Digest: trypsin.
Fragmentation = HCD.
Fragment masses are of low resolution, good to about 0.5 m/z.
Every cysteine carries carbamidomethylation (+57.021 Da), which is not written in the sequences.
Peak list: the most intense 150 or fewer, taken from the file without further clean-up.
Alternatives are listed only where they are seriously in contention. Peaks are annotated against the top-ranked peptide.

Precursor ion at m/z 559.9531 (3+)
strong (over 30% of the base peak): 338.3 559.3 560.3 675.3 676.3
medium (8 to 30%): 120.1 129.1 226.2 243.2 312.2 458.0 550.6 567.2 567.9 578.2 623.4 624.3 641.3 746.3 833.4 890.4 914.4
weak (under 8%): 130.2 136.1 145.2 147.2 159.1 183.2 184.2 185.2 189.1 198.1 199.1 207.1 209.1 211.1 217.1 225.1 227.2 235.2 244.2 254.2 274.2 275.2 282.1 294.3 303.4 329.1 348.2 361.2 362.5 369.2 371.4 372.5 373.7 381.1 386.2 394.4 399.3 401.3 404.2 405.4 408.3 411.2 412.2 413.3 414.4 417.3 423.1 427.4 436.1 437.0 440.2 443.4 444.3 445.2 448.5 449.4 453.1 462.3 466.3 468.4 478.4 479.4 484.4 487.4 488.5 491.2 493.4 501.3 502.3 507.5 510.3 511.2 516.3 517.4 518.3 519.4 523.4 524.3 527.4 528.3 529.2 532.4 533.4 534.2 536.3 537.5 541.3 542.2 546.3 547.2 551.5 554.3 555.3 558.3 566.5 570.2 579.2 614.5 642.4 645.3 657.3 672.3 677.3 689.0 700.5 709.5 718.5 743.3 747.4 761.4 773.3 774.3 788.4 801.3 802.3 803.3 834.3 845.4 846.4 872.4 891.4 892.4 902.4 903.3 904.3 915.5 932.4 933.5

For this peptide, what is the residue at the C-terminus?
Lysine (K)

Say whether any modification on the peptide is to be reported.
None to report.

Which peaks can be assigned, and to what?
147.2: y1 +K, 275.2: y3 +GA, 404.2: y4 +E, 491.2: y5 +S, 578.2: y6 +S, 675.3: y7 +P, 338.3: y7(2+), 746.3: y8 +A, 833.4: y9 +S, 890.4: y10 +G, 243.2: b2 +NK, 641.3: b6, 788.4: b7 +F, 845.4: b8 +G, 932.4: b9 +S, 550.6: b11(2+) +AP, 129.1: y1-H2O, 623.4: b6-H2O, 914.4: b9-H2O, 458.0: b9-H2O(2+), 312.2: a3, 120.1: imm F, 579.2: y6 isotope, 642.4: b6 isotope, 676.3: y7 isotope, 747.4: y8 isotope, 834.3: y9 isotope, 846.4: b8 isotope, 891.4: y10 isotope, 933.5: b9 isotope

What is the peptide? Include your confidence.
- NKPLTSFGSAPSSEGAK (confidence 99%)

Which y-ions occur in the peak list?
y1, y3, y4, y5, y6, y7, y8, y9 and y10.

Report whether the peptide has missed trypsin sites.
Zero missed sites.